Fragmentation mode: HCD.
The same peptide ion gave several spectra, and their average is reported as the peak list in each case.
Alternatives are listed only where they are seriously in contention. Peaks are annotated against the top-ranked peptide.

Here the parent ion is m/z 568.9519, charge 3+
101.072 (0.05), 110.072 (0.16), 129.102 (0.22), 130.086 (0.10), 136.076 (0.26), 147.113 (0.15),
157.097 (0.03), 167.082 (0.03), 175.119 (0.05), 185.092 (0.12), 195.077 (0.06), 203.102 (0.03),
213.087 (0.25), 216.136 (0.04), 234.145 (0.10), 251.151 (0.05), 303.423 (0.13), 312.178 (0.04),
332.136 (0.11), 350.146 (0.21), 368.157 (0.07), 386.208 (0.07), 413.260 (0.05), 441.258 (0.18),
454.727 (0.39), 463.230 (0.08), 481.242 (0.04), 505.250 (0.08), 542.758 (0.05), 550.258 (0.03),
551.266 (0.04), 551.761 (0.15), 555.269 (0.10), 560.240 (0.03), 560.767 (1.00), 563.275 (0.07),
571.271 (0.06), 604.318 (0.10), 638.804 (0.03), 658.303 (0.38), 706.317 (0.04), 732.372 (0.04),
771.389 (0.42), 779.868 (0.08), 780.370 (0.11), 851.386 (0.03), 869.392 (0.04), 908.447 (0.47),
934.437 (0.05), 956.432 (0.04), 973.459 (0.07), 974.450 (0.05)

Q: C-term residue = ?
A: That is lysine (K).

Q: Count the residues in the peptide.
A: It contains 15 residues.

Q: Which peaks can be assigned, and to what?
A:
147.113,y1 +K
386.208,y7^2+
973.459,y9 +SD
551.266,y10^2+ +Q
441.258,b4
604.318,b5 +Y
732.372,b6 +Q
934.437,b8 +SD
638.804,b11^2+ +GER
779.868,b14^2+ +APN
129.102,y1-H2O
130.086,y1-NH3
956.432,y9-NH3
542.758,y10-NH3^2+
413.260,a4
563.275,prec-NH3^3+
101.072,immonium Q
136.076,immonium Y
780.370,b14^2+ isotope
974.450,y9 isotope

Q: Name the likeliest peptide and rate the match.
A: RGNIYQSDGERAPNK
Match confidence: secure, 99%
Other candidates: none found

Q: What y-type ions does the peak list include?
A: y1, y7, y9 and y10.

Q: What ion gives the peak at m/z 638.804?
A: That peak, m/z 638.804, is b11^2+: the first 11 residues (RGNIYQSDGER), charge 2+.